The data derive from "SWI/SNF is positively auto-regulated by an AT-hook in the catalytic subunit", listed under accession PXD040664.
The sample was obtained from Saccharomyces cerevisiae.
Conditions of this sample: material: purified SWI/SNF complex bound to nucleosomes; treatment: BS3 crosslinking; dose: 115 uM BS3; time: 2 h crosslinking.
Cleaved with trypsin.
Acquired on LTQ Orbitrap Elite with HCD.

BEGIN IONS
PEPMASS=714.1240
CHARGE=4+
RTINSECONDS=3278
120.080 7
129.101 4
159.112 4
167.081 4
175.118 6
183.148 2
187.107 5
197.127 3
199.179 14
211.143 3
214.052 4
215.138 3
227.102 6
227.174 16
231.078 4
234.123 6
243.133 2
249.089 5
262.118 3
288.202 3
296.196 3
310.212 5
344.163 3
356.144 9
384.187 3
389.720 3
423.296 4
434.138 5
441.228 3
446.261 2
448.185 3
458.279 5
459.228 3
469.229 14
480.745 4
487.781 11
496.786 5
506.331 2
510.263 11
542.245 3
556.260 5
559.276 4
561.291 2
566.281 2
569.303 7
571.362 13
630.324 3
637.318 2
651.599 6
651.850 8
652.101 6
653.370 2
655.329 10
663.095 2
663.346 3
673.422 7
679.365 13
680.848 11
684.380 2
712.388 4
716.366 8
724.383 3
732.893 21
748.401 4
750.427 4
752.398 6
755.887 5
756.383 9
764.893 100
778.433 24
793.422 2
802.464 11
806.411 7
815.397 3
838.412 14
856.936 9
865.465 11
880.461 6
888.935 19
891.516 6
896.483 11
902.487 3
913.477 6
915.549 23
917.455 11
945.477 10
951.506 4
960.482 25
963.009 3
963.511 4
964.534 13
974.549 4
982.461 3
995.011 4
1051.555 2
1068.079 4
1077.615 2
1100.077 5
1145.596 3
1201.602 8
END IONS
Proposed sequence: VSPEELPLVITM[Oxidation]PATNGKPDM[Oxidation]AILER [confident, 99%]
Mods: oxidation on M12 and oxidation on M21 | Elemental formula: C124H209N31O41S2 | Calculated mass: 2852.4664 Da | Mass error: +0.2 ppm | Intensity explained: 65% | Cleavages seen: 16 of 25 | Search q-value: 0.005 | From protein: Actin-related protein 7 (ARP7, Q12406) | Order not fixed by the main ion series: V1-S2, P3-E5, G17-K18, P19-D20, M21-E25
What each peak is:
  159.112 a2
  175.118 y1
  183.148 int LP-CO
  187.107 b2
  197.127 int IT-H2O
  199.179 int IL-CO
  211.143 int LP
  215.138 int IT
  227.102 int PE
  227.174 int IL
  231.078 int TM[Oxidation]-H2O
  243.133 int EL
  249.089 int TM[Oxidation]
  310.212 int PLV
  356.144 int PEE
  384.187 int PATN
  423.296 int LPLV
  459.228 int ITM[Oxidation]P
  469.229 int PEEL
  480.745 y8^2
  510.263 y14^3
  542.245 b5
  559.276 y15^3
  566.281 int PEELP
  569.303 int PATNGK
  630.324 y11^2
  637.318 b6-H2O
  655.329 b6
  679.365 int PEELPL
  680.848 y12^2
  716.366 y13^2
  732.893 y14-CH4SO^2
  748.401 y6
  755.887 y14-H2O^2
  756.383 y14-NH3^2
  764.893 y14^2
  806.411 y15-CH4SO^2
  838.412 y15^2
  856.936 y16-CH4SO^2
  865.465 b8
  888.935 y16^2
  896.483 y8-CH4SO
  913.477 y17-CH4SO^2
  945.477 y17^2
  960.482 y8
  963.009 y18-CH4SO^2
  963.511 y18-CH4SO^2 isotope
  964.534 b9
  995.011 y18^2
  1051.555 y19^2
  1068.079 y20-CH4SO^2
  1077.615 b10
  1100.077 y20^2
  1145.596 y10